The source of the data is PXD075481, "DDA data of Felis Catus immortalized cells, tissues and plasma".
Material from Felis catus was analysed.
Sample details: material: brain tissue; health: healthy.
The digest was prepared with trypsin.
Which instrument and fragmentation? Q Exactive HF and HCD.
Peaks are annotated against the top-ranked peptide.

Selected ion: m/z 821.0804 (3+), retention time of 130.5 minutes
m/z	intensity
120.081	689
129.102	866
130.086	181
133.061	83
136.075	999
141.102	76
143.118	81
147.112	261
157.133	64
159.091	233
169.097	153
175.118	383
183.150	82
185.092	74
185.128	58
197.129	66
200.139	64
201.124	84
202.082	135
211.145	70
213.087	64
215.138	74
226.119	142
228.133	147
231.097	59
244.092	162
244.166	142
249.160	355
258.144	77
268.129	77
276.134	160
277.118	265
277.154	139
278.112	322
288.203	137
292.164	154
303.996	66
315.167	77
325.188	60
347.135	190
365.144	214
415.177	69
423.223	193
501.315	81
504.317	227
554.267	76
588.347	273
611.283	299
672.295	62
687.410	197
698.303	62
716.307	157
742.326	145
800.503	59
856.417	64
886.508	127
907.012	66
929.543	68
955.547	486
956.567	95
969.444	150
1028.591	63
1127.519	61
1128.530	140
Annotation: imm. Y (136.075); imm. F (120.081); y1 (175.118); y6 (588.347); y7 (687.410); a2 (143.118); y5 (501.315); y9 (929.543); y10 (1028.591); b6 (672.295); y8 (800.503)
Assignment: AVC[Carbamidomethyl]GFHLGYLEGEVELVSGVVAR
Match confidence: probable
Modifications: carbamidomethylation on C3; Calculated mass: 2460.2471 Da; Error: -11.3 ppm; Explained intensity: 27%; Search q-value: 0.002; Precursor neutral mass: 2460.219 Da; Residues the ladder does not order: A1-H6, L7-E13, G19-A22